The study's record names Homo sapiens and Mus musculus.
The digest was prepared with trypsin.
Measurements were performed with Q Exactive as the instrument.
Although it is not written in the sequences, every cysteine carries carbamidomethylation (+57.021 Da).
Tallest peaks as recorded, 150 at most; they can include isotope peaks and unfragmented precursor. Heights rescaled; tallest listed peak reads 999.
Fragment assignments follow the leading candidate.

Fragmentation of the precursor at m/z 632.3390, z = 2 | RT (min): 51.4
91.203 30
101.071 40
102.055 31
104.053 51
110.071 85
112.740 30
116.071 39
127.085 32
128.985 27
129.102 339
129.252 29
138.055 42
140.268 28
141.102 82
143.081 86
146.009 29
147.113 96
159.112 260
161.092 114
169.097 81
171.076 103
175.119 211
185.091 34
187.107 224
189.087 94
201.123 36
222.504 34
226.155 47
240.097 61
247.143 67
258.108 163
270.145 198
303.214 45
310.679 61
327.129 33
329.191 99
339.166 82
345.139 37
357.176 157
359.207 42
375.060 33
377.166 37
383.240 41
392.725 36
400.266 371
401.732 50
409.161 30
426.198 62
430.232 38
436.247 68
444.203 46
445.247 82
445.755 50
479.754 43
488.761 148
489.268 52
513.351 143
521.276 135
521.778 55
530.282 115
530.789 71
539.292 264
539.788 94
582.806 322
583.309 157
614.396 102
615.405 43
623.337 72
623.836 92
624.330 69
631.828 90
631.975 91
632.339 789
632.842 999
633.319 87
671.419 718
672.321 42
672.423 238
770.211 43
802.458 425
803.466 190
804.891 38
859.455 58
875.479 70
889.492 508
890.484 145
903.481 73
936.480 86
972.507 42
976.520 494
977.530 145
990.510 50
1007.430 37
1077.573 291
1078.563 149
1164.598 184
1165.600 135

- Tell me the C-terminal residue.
  R, arginine.

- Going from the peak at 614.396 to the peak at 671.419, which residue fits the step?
  Peak-to-peak difference 57.023; matches glycine (G), residue mass 57.021.

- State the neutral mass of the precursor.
  1262.663 Da, calculated as (m/z − 1.00728) × 2.

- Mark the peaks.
  175.119 -> y1 +R | 303.214 -> y2 +K | 400.266 -> y3 +P | 513.351 -> y4 +L | 614.396 -> y5 +T | 671.419 -> y6 +G | 802.458 -> y7 +M | 401.732 -> y7²⁺ | 889.492 -> y8 +S | 445.247 -> y8²⁺ | 976.520 -> y9 +S | 488.761 -> y9²⁺ | 1077.573 -> y10 +T | 539.292 -> y10²⁺ | 1164.598 -> y11 +S | 582.806 -> y11²⁺ | 187.107 -> b2 +VS | 383.240 -> y3-NH3 | 392.725 -> y7-H2O²⁺ | 436.247 -> y8-H2O²⁺ | 479.754 -> y9-H2O²⁺ | 530.282 -> y10-H2O²⁺ | 169.097 -> b2-H2O | 270.145 -> b3-H2O | 357.176 -> b4-H2O | 444.203 -> b5-H2O | 159.112 -> a2 | 623.337 -> prec-H2O²⁺ | 632.339 -> prec²⁺ | 161.092 -> int(ST-CO) | 171.076 -> int(ST-H2O) | 189.087 -> int(ST) | 226.155 -> int(PK) | 104.053 -> imm(M) | 530.789 -> y10-H2O²⁺ 13C | 583.309 -> y11²⁺ 13C | 623.836 -> prec-H2O²⁺ 13C | 632.842 -> prec²⁺ 13C | 672.423 -> y6 13C | 803.466 -> y7 13C | 977.530 -> y9 13C | 1165.600 -> y11 13C

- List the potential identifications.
  VSTSSMGTLPKR
Confidence: confident